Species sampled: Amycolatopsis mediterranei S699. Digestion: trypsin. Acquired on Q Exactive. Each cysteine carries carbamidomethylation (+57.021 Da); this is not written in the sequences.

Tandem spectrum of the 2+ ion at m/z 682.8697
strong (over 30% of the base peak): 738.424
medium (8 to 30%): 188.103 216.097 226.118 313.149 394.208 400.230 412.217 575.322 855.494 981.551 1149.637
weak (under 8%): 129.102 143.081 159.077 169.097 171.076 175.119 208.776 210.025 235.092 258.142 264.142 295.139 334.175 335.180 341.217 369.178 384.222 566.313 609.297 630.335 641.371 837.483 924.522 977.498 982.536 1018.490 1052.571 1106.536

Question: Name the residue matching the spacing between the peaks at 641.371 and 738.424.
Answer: Taking the difference yields 97.053, in agreement with proline (P), residue mass 97.053.

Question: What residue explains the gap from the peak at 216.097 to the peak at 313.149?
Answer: Spacing 97.052 -> proline (P), residue mass 97.053.

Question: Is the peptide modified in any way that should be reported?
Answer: No modification to report.

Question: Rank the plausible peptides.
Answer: {"NTPAGSVPGALPQR": "very strong, 99%"}

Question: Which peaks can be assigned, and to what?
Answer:
y1	175.119
y3	400.230
y6	641.371
y7	738.424
y8	837.483
y9	924.522
y10	981.551
y11	1052.571
y12	1149.637
y12 2+	575.322
b2	216.097
b3	313.149
y12-H2O 2+	566.313
b3-H2O	295.139
b7-H2O	609.297
a2	188.103
PA internal	169.097
PQ internal	226.118
PAGSV internal	412.217

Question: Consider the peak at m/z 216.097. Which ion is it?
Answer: The peak at m/z 216.097 belongs to b2, i.e. the first 2 residues (NT), charge 1+.